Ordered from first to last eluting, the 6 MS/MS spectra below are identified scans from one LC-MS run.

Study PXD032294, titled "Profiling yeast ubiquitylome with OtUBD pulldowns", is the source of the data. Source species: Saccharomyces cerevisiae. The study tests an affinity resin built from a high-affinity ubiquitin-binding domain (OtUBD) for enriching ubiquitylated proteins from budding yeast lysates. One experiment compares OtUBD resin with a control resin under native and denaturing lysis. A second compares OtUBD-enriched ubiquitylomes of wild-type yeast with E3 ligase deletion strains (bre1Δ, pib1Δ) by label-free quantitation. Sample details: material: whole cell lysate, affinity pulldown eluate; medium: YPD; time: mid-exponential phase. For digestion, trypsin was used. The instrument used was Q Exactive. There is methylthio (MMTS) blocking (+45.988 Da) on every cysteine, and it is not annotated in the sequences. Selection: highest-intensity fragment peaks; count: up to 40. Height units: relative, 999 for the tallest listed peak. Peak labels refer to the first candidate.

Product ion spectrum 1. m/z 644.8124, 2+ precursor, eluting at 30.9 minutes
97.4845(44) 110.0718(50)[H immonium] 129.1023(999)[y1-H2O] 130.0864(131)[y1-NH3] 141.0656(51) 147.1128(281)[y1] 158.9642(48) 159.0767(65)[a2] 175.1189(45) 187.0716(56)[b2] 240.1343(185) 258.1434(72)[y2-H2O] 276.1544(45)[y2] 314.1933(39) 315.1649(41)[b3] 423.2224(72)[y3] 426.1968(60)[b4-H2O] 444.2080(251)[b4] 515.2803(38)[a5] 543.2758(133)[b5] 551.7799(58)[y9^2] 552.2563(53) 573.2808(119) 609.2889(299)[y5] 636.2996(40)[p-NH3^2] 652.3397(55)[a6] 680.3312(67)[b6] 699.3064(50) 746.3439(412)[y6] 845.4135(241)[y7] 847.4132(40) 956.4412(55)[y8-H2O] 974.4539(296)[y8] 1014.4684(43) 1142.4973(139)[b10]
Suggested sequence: GEKEVHGEFEK, 99%
Cleavages seen: 8 of 10; Source protein: V-type proton ATPase catalytic subunit A (VMA1, P17255); Order not fixed by the main ion series: G1-E2, G7-E8

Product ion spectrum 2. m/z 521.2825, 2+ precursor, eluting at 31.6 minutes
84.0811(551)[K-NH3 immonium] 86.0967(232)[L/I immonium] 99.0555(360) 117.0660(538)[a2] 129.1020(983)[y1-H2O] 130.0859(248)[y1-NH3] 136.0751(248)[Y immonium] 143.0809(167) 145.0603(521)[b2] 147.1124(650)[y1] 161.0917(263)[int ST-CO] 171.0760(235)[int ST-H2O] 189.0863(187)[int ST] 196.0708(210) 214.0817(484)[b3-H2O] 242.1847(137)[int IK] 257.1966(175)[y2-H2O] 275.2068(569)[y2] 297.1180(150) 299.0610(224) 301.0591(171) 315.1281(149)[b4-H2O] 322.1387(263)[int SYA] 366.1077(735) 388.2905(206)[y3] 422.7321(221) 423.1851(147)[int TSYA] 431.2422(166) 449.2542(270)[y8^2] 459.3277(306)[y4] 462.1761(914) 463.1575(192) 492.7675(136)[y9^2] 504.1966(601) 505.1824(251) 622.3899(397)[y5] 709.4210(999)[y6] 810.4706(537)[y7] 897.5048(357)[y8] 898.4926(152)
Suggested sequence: GSSTSYAIKK, 99%
Cleavages seen: 9 of 9; Source protein: Small ribosomal subunit protein uS7 (RPS5, P26783); Order not fixed by the main ion series: none

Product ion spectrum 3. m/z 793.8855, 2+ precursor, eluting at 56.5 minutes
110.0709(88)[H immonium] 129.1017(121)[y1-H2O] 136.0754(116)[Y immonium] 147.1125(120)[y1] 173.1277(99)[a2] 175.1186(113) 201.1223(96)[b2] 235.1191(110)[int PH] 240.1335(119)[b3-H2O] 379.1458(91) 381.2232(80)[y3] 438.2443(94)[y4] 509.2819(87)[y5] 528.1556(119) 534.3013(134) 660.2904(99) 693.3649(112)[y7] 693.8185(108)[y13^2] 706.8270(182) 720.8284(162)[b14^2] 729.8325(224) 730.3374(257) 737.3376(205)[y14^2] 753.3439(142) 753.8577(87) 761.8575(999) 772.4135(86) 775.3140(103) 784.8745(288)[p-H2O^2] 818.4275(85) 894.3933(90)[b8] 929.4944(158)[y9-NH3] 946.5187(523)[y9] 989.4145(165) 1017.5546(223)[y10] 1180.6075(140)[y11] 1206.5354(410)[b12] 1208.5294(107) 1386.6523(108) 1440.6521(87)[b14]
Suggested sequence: LSGCYAPRPSAGPHK, 99%
Cleavages seen: 10 of 14; Source protein: Small ribosomal subunit protein eS4B (RPS4B, P0CX36); Order not fixed by the main ion series: G3-C4, P7-R8, P9-S10, P13-H14

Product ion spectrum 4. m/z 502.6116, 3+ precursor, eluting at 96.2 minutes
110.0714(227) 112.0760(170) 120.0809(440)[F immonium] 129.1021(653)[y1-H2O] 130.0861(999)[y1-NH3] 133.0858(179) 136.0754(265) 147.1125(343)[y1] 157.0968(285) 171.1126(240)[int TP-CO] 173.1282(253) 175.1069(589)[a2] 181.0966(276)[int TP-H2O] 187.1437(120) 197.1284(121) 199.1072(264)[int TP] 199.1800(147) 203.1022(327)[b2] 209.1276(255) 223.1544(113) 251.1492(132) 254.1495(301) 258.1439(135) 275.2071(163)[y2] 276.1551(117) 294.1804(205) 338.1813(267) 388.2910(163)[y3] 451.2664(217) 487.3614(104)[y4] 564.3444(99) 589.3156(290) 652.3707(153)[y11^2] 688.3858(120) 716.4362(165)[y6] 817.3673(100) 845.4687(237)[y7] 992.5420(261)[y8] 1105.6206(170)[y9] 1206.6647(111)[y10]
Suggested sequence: TTPTLFENDVIKK, 99%
Cleavages seen: 10 of 12; Source protein: NADPH-dependent aldose reductase GRE3 (GRE3, P38715); Order not fixed by the main ion series: N8-D9

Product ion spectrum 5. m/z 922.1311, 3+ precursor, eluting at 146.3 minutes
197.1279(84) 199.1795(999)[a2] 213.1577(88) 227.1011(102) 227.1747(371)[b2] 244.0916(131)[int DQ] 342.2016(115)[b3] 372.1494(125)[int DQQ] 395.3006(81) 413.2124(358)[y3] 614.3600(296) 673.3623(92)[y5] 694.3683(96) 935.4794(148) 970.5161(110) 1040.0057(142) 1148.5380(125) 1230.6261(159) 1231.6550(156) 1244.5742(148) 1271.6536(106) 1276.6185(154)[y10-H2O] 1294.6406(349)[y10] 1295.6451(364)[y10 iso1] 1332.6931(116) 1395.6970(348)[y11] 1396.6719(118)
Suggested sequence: IIDQQTWFTHVTPYM(ox)TIFLHEK, 90%
Cleavages seen: 6 of 21; Source protein: Elongation factor 3B (HEF3, P53978); Order not fixed by the main ion series: Q4-V11, P13-I17, F18-L19, H20-K22

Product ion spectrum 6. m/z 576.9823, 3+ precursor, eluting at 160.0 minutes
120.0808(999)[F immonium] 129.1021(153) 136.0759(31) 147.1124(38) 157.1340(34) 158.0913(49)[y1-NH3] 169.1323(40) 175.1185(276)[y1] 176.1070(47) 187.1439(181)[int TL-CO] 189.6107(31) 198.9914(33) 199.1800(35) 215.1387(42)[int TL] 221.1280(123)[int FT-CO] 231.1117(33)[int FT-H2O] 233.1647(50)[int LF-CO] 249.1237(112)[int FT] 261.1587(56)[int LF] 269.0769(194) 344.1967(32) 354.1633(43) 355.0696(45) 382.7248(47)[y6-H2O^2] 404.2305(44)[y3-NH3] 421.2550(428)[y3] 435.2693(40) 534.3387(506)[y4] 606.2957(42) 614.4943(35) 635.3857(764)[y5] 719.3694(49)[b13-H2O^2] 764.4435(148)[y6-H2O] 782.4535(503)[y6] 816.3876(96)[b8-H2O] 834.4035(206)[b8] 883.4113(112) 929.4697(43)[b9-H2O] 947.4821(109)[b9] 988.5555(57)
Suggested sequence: LDKFTDGGLFTLFVR, 90%
Cleavages seen: 6 of 14; Source protein: Cytochrome b-c1 complex subunit 2, mitochondrial (QCR2, P07257); Order not fixed by the main ion series: L1-G8, F13-V14